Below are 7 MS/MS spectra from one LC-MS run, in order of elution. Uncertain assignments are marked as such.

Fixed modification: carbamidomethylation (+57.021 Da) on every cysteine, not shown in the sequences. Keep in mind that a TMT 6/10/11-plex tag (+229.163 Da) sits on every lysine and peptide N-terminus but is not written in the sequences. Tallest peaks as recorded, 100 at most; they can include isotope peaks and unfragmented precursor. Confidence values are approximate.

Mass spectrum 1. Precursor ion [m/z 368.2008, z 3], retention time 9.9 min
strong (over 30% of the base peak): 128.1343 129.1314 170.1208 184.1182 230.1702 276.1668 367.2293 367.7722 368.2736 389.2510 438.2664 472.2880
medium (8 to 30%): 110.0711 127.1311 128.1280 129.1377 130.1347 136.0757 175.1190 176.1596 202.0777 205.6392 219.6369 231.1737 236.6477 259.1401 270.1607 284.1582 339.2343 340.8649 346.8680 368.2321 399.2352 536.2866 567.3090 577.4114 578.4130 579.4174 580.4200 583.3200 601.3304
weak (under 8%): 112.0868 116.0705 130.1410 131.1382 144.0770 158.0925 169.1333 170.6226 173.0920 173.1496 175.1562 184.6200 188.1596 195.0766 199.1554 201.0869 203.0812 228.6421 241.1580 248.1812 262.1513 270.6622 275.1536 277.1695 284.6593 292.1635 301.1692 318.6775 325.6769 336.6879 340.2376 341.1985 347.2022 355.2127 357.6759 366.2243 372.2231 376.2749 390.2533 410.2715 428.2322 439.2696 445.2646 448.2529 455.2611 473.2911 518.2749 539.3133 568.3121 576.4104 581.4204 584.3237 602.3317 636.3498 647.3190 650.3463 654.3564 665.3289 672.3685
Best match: HAEM(ox)ITR
Chance of being right: 99%
Mass error: +0.2 ppm | Share of listed intensity explained: 56% | Order taken from the database: none
Peak labels:
mz,ion
110.0711,immonium H
112.0868,immonium R-NH3
127.1311,reporter
128.1280,reporter
128.1343,reporter
129.1314,reporter
129.1377,reporter
130.1347,reporter
130.1410,reporter
131.1382,reporter
158.0925,y1-NH3
173.0920,int AE-CO
175.1190,y1
184.1182,b1 2+
184.6200,b1 2+ isotope
201.0869,int AE
219.6369,b2 2+
230.1702,tag ion
231.1737,tag ion isotope
259.1401,y2-NH3
275.1536,b3-H2O 2+
276.1668,y2
277.1695,y2 isotope
284.1582,b3 2+
284.6593,b3 2+ isotope
339.2343,a1
340.2376,a1 isotope
346.8680,prec-CH4SO 3+
347.2022,prec-CH4SO 3+ isotope
357.6759,b4 2+
372.2231,y3-NH3
389.2510,y3
390.2533,y3 isotope
410.2715,a2
438.2664,b2
439.2696,b2 isotope
472.2880,y4-CH4SO
473.2911,y4-CH4SO isotope
518.2749,y4-H2O
536.2866,y4
539.3133,a3
567.3090,b3
568.3121,b3 isotope
601.3304,y5-CH4SO
602.3317,y5-CH4SO isotope
647.3190,y5-H2O
650.3463,b4-CH4SO
665.3289,y5
672.3685,y6-CH4SO

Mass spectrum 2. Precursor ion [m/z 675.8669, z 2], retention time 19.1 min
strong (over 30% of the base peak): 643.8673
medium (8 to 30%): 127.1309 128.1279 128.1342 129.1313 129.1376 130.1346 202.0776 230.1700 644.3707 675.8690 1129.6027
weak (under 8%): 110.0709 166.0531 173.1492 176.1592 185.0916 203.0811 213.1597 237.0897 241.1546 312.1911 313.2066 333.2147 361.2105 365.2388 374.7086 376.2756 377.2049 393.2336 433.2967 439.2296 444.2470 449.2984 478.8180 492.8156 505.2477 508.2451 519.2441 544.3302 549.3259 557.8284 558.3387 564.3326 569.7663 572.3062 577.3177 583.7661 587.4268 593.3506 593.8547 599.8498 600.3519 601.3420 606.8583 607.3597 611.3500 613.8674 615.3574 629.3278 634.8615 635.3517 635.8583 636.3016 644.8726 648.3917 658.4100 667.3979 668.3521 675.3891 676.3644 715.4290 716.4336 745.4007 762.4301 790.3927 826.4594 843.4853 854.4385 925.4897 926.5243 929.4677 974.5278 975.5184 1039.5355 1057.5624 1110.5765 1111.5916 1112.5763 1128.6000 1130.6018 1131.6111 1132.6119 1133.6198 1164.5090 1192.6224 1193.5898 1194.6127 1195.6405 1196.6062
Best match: M(ox)MQGPQGK
Chance of being right: 85%
Mass error: -0.6 ppm | Share of listed intensity explained: 67% | Order taken from the database: P5-Q6
Peak labels:
mz,ion
127.1309,reporter
128.1279,reporter
128.1342,reporter
129.1313,reporter
129.1376,reporter
130.1346,reporter
230.1700,tag ion
376.2756,y1
377.2049,b1
433.2967,y2
444.2470,b2-CH4SO
508.2451,b2
544.3302,y3-NH3
572.3062,b3-CH4SO
629.3278,b4-CH4SO
636.3016,b3
643.8673,prec-CH4SO 2+
644.3707,prec-CH4SO 2+ isotope
644.8726,prec-CH4SO 2+ 2nd isotope
658.4100,y4
675.8690,prec 2+
676.3644,prec 2+ isotope
715.4290,y5
716.4336,y5 isotope
826.4594,y6-NH3
843.4853,y6
854.4385,b6-CH4SO
974.5278,y7

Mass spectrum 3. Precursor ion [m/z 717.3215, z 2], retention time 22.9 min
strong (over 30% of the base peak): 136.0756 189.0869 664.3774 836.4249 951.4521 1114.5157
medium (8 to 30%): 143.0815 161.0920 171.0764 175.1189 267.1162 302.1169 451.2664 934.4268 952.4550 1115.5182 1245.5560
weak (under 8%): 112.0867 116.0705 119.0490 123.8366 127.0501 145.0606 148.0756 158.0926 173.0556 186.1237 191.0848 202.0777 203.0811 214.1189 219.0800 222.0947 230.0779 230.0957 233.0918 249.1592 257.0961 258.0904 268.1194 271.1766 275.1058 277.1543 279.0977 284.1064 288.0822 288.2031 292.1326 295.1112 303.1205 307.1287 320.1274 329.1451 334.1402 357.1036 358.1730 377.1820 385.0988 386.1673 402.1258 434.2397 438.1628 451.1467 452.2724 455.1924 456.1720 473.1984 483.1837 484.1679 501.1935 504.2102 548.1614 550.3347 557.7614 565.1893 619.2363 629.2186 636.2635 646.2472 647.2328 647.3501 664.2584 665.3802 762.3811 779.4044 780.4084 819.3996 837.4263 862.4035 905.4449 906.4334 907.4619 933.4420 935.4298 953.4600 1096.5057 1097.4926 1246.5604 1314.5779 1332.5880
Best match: unidentified

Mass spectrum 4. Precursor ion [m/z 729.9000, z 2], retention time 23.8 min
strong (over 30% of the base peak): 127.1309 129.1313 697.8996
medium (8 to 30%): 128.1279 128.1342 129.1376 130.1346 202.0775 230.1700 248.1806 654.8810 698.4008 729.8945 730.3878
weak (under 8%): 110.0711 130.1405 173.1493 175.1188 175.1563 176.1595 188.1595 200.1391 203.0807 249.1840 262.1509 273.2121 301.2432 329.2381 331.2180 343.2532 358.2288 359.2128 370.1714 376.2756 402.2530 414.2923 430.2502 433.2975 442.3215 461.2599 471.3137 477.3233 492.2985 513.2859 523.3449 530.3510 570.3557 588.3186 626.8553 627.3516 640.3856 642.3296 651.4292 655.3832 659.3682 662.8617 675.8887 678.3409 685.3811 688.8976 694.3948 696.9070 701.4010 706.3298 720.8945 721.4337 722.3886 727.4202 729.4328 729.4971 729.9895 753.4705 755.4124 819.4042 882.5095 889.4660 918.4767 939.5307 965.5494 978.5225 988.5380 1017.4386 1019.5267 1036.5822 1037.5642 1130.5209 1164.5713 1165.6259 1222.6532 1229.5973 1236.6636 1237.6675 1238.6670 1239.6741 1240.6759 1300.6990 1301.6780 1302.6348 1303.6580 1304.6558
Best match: EAM(ox)ELYTK
Chance of being right: 90%
Mass error: +0.9 ppm | Share of listed intensity explained: 70% | Order taken from the database: none
Peak labels:
mz,ion
127.1309,reporter
128.1279,reporter
128.1342,reporter
129.1313,reporter
129.1376,reporter
130.1346,reporter
130.1405,reporter
230.1700,tag ion
331.2180,a1
359.2128,b1
376.2756,y1
402.2530,a2
430.2502,b2
477.3233,y2
513.2859,b3-CH4SO
640.3856,y3
642.3296,b4-CH4SO
697.8996,prec-CH4SO 2+
698.4008,prec-CH4SO 2+ isotope
706.3298,b4
720.8945,prec-H2O 2+
729.8945,prec 2+
753.4705,y4
755.4124,b5-CH4SO
819.4042,b5
882.5095,y5
918.4767,b6-CH4SO
965.5494,y6-CH4SO
1019.5267,b7-CH4SO
1036.5822,y7-CH4SO

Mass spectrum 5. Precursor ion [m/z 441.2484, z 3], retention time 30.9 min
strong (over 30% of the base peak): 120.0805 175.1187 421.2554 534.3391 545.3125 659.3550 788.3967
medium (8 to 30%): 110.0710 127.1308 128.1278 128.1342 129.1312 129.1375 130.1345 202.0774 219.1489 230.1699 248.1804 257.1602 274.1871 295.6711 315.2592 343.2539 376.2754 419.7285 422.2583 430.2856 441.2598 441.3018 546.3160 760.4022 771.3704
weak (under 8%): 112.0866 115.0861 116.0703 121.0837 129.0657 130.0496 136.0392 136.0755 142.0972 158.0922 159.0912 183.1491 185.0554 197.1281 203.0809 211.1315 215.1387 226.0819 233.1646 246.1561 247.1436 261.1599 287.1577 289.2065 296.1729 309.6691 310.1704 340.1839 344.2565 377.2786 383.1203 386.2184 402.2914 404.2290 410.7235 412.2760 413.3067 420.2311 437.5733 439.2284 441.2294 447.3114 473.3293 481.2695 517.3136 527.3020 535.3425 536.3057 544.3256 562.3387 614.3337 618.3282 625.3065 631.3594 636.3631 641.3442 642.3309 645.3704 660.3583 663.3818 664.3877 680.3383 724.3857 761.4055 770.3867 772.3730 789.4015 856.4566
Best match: ISDNEIFVR
Chance of being right: 99%
Mass error: -0.5 ppm | Share of listed intensity explained: 77% | Order taken from the database: none
Peak labels:
mz,ion
112.0866,immonium R-NH3
120.0805,immonium F
121.0837,immonium F isotope
127.1308,reporter
128.1278,reporter
128.1342,reporter
129.1312,reporter
129.1375,reporter
130.1345,reporter
158.0922,y1-NH3
175.1187,y1
211.1315,y3 2+
219.1489,int FV-CO
230.1699,tag ion
233.1646,int IF-CO
247.1436,int FV
257.1602,y2-NH3
261.1599,int IF
274.1871,y2
315.2592,a1
343.2539,b1
344.2565,b1 isotope
402.2914,a2
404.2290,y3-NH3
412.2760,b2-H2O
421.2554,y3
422.2583,y3 isotope
430.2856,b2
517.3136,a3
527.3020,b3-H2O
534.3391,y4
535.3425,y4 isotope
545.3125,b3
546.3160,b3 isotope
631.3594,a4
641.3442,b4-H2O
642.3309,b4-NH3
645.3704,y5-H2O
659.3550,b4
660.3583,b4 isotope
663.3818,y5
664.3877,y5 isotope
760.4022,y6-NH3
761.4055,y6-NH3 isotope
770.3867,b5-H2O
771.3704,b5-NH3
772.3730,b5-NH3 isotope
788.3967,b5
789.4015,b5 isotope

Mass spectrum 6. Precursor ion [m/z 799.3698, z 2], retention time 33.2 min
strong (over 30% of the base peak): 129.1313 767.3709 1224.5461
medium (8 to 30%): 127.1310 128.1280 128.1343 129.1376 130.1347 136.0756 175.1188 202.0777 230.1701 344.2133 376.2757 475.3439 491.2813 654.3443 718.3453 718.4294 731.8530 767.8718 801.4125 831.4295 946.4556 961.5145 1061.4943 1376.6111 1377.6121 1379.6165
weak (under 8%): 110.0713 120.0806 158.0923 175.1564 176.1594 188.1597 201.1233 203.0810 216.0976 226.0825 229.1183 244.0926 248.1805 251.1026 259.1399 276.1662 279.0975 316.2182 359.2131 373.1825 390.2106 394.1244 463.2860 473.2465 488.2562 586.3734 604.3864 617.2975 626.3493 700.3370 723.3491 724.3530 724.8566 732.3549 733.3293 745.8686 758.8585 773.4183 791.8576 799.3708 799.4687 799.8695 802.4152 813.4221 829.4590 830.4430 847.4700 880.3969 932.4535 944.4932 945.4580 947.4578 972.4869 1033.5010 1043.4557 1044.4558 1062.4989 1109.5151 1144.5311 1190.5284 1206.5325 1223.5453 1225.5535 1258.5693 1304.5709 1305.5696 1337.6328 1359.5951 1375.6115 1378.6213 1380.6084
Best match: NFYFMEM(ox)NTR
Chance of being right: 99%
Mass error: -1.1 ppm | Share of listed intensity explained: 58% | Order taken from the database: none
Peak labels:
mz,ion
120.0806,immonium F
127.1310,reporter
128.1280,reporter
128.1343,reporter
129.1313,reporter
129.1376,reporter
130.1347,reporter
136.0756,immonium Y
158.0923,y1-NH3
175.1188,y1
230.1701,tag ion
259.1399,y2-NH3
276.1662,y2
316.2182,a1
344.2133,b1
373.1825,y3-NH3
390.2106,y3
463.2860,a2
473.2465,y4-CH4SO
491.2813,b2
626.3493,a3
654.3443,b3
733.3293,y6-CH4SO
767.3709,prec-CH4SO 2+
767.8718,prec-CH4SO 2+ isotope
773.4183,a4
799.3708,prec 2+
799.8695,prec 2+ isotope
801.4125,b4
802.4152,b4 isotope
880.3969,y7-CH4SO
932.4535,b5
1033.5010,a6
1043.4557,y8-CH4SO
1044.4558,y8-CH4SO isotope
1061.4943,b6
1062.4989,b6 isotope
1144.5311,b7-CH4SO
1190.5284,b7-H2O
1258.5693,b8-CH4SO
1304.5709,b8-H2O
1305.5696,b8-H2O isotope
Looks chimeric with: EEETIDYDLVNENEVK, charge 3, m/z 799.74; its peaks: y1 376.2757, y2 475.3439, b2 488.2562, y3 604.3864, b3 617.2975, b4 718.3453, y4 718.4294, b5 831.4295, y5 847.4700, b6 946.4556, y6 961.5145, b7 1109.5151, b8 1224.5461, b9 1337.6328

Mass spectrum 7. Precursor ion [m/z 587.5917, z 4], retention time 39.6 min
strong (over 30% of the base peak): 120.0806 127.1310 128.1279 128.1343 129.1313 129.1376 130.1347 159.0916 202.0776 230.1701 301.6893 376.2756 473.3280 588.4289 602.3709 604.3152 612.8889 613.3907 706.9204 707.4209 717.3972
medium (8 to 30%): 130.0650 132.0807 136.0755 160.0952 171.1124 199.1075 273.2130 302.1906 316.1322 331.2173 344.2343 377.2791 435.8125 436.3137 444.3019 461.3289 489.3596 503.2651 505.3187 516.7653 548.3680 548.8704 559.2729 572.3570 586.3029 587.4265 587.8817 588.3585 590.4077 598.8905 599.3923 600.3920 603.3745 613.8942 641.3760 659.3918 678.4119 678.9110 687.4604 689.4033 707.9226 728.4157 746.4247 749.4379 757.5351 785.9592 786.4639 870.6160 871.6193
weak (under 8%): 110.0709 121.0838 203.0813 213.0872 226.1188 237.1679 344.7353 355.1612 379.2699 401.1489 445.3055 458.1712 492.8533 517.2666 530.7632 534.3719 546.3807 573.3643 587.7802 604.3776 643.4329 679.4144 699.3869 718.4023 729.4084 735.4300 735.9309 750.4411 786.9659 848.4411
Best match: KGILPQEMGWFPEK
Chance of being right: 99%
Mass error: -0.1 ppm | Share of listed intensity explained: 59% | Order taken from the database: K1-I3, P5-Q6
Peak labels:
mz,ion
120.0806,immonium F
121.0838,immonium F isotope
127.1310,reporter
128.1279,reporter
128.1343,reporter
129.1313,reporter
129.1376,reporter
130.1347,reporter
159.0916,immonium W
160.0952,immonium W isotope
171.1124,int GI
226.1188,int PQ
230.1701,tag ion
301.6893,y3 2+
302.1906,y3 2+ isotope
355.1612,int PQE
376.2756,y1
377.2791,y1 isotope
379.2699,b3 2+
435.8125,b4 2+
436.3137,b4 2+ isotope
505.3187,y2
548.3680,b6 2+
548.8704,b6 2+ isotope
602.3709,y3
603.3745,y3 isotope
604.3776,y3 2nd isotope
612.8889,b7 2+
613.3907,b7 2+ isotope
613.8942,b7 2+ 2nd isotope
678.4119,b8 2+
678.9110,b8 2+ isotope
679.4144,b8 2+ 2nd isotope
706.9204,b9 2+
707.4209,b9 2+ isotope
707.9226,b9 2+ 2nd isotope
749.4379,y4
750.4411,y4 isotope
757.5351,b3
870.6160,b4
871.6193,b4 isotope

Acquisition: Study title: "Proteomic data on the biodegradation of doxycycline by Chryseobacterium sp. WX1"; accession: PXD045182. The specimen is from Chryseobacterium sp. P567. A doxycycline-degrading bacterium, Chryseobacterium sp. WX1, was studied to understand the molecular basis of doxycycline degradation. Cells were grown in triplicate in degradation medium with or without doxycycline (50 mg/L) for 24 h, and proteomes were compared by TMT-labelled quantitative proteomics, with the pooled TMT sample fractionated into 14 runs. The sample: strain: WX1; material: cells; time: 24 h; medium: doxycycline degradation medium. Enzyme used for proteolysis: trypsin. How were the spectra acquired? On Orbitrap Exploris 480, using HCD.